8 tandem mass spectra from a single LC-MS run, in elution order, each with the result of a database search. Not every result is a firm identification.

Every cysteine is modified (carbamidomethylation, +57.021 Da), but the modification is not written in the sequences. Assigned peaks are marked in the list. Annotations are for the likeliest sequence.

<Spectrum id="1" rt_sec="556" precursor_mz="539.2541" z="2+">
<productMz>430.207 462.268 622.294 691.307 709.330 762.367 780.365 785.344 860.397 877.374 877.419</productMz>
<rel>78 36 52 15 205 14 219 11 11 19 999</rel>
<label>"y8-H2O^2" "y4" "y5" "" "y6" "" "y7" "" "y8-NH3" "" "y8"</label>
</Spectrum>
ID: AEPASCSTVR 99%
PTMs: only the fixed ones
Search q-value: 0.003
Protein match: Hypothetical glycine betaine/L-proline ABC transporter, periplasmic glycine betaine-binding protein (BruAb1_1566, Q57BU2)
Protein's organism: Brucella abortus
Peptide ends: one end was not made by the enzyme

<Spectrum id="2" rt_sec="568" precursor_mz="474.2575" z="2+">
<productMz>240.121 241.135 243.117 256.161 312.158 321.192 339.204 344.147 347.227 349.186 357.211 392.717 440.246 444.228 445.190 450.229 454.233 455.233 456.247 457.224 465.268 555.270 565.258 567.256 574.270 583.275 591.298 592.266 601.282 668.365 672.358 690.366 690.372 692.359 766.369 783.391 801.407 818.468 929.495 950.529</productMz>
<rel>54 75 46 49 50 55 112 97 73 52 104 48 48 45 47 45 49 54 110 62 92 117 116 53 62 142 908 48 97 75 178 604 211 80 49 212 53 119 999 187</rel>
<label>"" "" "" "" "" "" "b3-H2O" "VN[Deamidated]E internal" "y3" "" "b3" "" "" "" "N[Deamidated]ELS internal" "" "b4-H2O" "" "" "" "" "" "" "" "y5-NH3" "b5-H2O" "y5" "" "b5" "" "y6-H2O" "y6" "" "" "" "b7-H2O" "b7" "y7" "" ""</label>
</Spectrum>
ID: EKVN[Deamidated]ELSK 95%
PTMs: deamidation on N4
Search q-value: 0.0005
Protein match: Alpha-S1-casein (CSN1S1, P02662)
Protein's organism: Bos taurus

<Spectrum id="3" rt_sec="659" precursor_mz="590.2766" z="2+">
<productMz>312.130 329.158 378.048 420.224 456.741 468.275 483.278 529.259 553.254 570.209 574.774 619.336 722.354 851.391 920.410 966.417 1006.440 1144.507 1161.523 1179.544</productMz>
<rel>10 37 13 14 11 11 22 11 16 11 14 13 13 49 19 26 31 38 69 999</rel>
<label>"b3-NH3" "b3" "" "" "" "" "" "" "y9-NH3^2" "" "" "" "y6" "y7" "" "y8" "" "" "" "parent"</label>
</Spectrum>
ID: GRN[Deamidated]ETTMVDR 85%
PTMs: deamidation on N3
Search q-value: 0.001
Protein match: Small ribosomal subunit protein uS7 (rpsG, Q57CQ4)
Protein's organism: Brucella abortus

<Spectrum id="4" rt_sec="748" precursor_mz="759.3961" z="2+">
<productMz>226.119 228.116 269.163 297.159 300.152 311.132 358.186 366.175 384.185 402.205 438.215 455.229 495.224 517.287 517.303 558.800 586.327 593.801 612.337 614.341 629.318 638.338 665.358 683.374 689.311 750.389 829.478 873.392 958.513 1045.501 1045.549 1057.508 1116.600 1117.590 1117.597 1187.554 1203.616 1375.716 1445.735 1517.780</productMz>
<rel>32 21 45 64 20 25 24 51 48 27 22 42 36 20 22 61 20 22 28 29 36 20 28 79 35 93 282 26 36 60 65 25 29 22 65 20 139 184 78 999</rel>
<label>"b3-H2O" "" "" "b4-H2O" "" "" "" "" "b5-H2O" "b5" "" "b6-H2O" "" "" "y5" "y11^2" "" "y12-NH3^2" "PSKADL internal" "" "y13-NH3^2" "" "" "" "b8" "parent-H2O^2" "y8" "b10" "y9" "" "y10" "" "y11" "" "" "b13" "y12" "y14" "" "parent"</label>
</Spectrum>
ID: AATASASEPSKADLAK 99%
PTMs: none
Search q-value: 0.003
Protein match: Biotin carboxyl carrier protein of acetyl-CoA carboxylase (accB, Q57DK2)
Protein's organism: Brucella abortus
Peptide ends: one end was not made by the enzyme

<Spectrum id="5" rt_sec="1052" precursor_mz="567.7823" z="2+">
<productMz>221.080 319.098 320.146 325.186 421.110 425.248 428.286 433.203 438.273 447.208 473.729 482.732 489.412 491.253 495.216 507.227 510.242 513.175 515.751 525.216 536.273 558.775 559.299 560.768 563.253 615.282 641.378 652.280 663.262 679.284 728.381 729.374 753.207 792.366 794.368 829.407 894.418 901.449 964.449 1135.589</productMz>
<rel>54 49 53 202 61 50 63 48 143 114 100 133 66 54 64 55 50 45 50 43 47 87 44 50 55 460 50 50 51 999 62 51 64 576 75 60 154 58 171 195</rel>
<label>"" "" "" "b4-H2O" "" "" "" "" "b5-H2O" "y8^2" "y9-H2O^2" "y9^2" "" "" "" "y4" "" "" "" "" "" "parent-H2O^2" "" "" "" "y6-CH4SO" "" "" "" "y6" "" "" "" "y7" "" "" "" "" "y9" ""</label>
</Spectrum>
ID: GIATIN[Deamidated]GNM[Oxidation]AR 90%; alternatively GIATINGN[Deamidated]M[Oxidation]AR 5%
PTMs: deamidation on N6 and oxidation on M9
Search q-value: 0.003
Protein match: Hbd, 3-hydroxybutyryl-CoA dehydrogenase (hbd, Q57AT5)
Protein's organism: Brucella abortus

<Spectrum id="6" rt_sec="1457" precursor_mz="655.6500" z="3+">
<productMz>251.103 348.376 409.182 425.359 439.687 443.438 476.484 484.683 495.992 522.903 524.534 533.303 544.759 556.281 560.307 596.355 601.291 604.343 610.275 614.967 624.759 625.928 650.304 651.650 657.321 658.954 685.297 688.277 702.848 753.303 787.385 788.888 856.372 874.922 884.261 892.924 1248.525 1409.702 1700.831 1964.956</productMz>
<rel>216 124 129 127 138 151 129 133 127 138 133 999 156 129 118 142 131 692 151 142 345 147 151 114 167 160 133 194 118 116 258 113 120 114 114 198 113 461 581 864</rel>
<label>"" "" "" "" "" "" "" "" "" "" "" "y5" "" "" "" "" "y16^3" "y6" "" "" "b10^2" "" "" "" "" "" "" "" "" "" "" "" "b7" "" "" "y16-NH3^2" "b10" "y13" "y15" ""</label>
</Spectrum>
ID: YTQYGN[Deamidated]KNYDLAGTTVR 45%; alternatively YTQYGNKN[Deamidated]YDLAGTTVR 20%

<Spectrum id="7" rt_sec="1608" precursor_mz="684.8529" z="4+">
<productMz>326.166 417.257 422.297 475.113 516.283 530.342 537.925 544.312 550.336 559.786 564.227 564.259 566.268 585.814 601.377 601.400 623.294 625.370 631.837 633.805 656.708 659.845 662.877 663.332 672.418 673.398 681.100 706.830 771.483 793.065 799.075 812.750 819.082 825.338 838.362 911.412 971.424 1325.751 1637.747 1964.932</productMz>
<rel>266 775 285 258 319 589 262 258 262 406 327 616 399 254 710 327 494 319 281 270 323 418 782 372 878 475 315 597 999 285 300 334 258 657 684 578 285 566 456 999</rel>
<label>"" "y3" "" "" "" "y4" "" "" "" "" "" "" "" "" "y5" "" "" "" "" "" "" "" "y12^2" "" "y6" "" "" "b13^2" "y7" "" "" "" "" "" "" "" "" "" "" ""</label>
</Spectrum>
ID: VN[Deamidated]AGPNHQHEAQQPEVLDVAALNRK 55%; alternatively VNAGPN[Deamidated]HQHEAQQPEVLDVAALNRK 20%; alternatively VNAGPNHQHEAQQ[Deamidated]PEVLDVAALNRK 5%; alternatively VNAGPNHQHEAQ[Deamidated]QPEVLDVAALNRK 5%
Protein match: Large ribosomal subunit protein uL13 (rplM, Q57DW1)
Protein's organism: Brucella abortus

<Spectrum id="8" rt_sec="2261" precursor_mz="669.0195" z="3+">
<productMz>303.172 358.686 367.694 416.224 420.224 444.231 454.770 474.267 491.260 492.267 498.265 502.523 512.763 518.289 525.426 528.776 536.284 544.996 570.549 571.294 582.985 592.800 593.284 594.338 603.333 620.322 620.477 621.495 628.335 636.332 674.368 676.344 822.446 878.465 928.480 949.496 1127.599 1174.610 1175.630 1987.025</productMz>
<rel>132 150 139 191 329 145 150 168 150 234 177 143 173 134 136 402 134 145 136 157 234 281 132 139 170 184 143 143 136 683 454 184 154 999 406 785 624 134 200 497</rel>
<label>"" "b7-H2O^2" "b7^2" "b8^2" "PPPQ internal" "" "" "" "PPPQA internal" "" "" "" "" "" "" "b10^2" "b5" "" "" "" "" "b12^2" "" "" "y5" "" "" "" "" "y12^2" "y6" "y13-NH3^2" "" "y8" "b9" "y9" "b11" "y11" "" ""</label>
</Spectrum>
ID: EAVHVTPPPQAGFADLVEK 99%
PTMs: none
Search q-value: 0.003
Protein match: Probable periplasmic serine endoprotease DegP-like (htrA, P0C114)
Protein's organism: Brucella abortus
Peptide ends: one end was not made by the enzyme

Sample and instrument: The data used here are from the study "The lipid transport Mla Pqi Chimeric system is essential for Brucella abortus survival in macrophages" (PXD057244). The material is from Brucella abortus. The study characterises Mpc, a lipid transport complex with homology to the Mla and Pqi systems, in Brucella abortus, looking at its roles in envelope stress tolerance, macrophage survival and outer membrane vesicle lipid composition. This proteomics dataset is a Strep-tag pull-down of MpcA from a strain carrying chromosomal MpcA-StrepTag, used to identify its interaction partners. The sample: material: cell lysate; extract: Strep-tag affinity pull-down of MpcA (MagStrep XT beads). Digestion of the proteins employed trypsin. Acquisition was done on timsTOF Pro.